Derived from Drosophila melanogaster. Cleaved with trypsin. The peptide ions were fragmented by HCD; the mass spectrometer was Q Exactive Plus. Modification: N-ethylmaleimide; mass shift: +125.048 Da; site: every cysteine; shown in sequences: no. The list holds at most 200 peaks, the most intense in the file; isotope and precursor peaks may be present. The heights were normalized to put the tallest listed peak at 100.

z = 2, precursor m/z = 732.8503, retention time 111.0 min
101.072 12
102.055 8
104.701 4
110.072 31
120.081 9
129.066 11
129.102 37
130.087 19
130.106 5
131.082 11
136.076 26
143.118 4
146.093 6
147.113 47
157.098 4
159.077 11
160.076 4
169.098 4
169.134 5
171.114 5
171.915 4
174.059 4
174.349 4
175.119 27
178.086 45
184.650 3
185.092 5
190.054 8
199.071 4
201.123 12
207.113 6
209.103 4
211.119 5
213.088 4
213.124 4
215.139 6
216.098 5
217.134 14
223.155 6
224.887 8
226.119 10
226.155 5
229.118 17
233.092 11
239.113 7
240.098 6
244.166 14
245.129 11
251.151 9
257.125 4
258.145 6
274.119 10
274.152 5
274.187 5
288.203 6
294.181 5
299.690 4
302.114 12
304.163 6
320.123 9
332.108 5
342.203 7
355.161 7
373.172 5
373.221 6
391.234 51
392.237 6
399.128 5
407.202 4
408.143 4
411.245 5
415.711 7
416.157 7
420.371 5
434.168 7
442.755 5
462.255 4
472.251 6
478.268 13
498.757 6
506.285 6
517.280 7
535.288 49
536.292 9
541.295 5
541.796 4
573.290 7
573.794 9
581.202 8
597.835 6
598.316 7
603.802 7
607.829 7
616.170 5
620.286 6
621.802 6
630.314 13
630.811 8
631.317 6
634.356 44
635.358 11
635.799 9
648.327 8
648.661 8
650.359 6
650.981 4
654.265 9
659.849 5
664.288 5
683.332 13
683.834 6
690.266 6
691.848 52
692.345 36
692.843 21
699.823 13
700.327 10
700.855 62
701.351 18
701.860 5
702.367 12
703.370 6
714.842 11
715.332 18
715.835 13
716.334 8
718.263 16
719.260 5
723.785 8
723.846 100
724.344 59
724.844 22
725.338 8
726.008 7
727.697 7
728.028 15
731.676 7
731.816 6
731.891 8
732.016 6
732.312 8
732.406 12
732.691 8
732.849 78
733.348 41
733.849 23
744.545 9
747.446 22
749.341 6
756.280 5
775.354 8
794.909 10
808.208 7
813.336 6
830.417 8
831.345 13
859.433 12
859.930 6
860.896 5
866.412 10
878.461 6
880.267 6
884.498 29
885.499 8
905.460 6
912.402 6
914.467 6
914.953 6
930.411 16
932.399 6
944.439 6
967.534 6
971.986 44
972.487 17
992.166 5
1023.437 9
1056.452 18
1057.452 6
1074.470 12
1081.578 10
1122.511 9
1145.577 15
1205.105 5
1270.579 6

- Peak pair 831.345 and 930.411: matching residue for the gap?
  The two peaks differ by 99.066; this matches valine (V), residue mass 99.068.

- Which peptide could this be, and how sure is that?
  [+42.0106]-YNNM[+15.9949]HIVGSPFK 85% or something unlisted 15%

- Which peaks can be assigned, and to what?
  imm H at 110.072, imm F at 120.081, y1-H2O at 129.102, y1-NH3 at 130.087, y1-H2O isotope at 130.106, imm Y at 136.076, y1 at 147.113, VG internal at 157.098, a1 at 178.086, SP internal at 185.092, PF-CO internal at 217.134, HI-CO internal at 223.155, PF internal at 245.129, HI internal at 251.151, y2 at 294.181, b2-H2O at 302.114, b2 at 320.123, y3-H2O at 373.221, y3 at 391.234, y3 isotope at 392.237, b3-H2O at 416.157, b3 at 434.168, y8(2+) at 442.755, y4 at 478.268, y5-H2O at 517.280, y5 at 535.288, y5 isotope at 536.292, y10-CH4SO(2+) at 541.295, y10-CH4SO(2+) isotope at 541.796, y10(2+) at 573.290, y10(2+) isotope at 573.794, b4 at 581.202, y11-CH4SO(2+) at 598.316, y11-NH3(2+) at 621.802, y11(2+) at 630.314, y11(2+) isotope at 630.811, y11(2+) 2nd isotope at 631.317, y6 at 634.356, y6 isotope at 635.358, b5-CH4SO at 654.265, a5 at 690.266, parent-CH4SO(2+) at 700.855, parent-CH4SO(2+) isotope at 701.351, b5 at 718.263, b5 isotope at 719.260, parent-H2O(2+) at 723.846, parent-H2O(2+) isotope at 724.344, parent-H2O(2+) 2nd isotope at 724.844, parent(2+) at 732.849, parent(2+) isotope at 733.348, parent(2+) 2nd isotope at 733.849, y7 at 747.446, b6-H2O at 813.336, b6 at 831.345, b7-CH4SO at 866.412, y8 at 884.498, y8 isotope at 885.499, b7-H2O at 912.402, b7 at 930.411, y9-CH4SO at 967.534, b9-H2O at 1056.452, b9-H2O isotope at 1057.452, b9 at 1074.470, y10-CH4SO at 1081.578, y10 at 1145.577

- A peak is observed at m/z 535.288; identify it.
  The annotation at m/z 535.288 is y5, which stands for the last 5 residues (GSPFK), charge 1+.

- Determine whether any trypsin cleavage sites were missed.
  Zero missed sites.

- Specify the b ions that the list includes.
  b2, b3, b4, b5, b6, b7 and b9.

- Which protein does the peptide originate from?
  Filamin-A (cher, Q9VEN1), residues 2065 to 2076 (other genes whose proteins hold it: 2).